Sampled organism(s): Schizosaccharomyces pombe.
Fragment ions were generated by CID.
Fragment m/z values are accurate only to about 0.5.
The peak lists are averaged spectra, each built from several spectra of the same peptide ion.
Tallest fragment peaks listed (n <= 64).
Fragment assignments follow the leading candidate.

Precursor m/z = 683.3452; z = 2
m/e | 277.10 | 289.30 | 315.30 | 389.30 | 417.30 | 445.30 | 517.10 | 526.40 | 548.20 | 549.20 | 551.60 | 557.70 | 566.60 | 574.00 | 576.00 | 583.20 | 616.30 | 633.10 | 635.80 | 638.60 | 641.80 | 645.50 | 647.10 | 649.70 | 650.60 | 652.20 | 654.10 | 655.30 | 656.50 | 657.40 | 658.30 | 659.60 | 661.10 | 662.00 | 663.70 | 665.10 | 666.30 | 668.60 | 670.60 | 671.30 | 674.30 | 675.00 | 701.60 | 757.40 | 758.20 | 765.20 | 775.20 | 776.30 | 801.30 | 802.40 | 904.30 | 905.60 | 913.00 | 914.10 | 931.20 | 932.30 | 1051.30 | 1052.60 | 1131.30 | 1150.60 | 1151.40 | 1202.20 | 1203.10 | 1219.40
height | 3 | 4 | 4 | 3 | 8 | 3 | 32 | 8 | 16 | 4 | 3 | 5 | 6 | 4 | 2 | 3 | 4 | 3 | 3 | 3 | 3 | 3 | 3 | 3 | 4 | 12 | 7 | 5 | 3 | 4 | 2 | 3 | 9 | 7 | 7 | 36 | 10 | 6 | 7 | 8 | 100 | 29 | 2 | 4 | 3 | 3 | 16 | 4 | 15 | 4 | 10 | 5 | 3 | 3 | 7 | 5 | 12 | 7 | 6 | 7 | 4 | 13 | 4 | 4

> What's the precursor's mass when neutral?
1364.676 Da [(m/z − 1.00728) × 2].

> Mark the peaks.
y(4)	417.30
y(5)	548.20
y(6)	661.10
y(7)	775.20
y(8)	904.30
y(9)	1051.30
y(9)²⁺	526.40
y(10)	1150.60
y(9)-H2O²⁺	517.10
b(5)-NH3	574.00
b(7)-NH3	801.30
b(8)-H2O	931.20
b(10)-NH3	1131.30
p-H2O²⁺	674.30
y(5) M+1	549.20
y(7) M+1	776.30
b(7)-NH3 M+1	802.40
y(10) M+1	1151.40

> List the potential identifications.
QSVFENIMQAAK, 99%

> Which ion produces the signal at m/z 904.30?
m/z 904.30 = y(8); the last 8 residues (ENIMQAAK), charge 1+.

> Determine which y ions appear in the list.
y4, y5, y6, y7, y8, y9 and y10.

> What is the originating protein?
Probable mitochondrial pyruvate carrier 1 (mpc1, O74847), residues 121 to 132.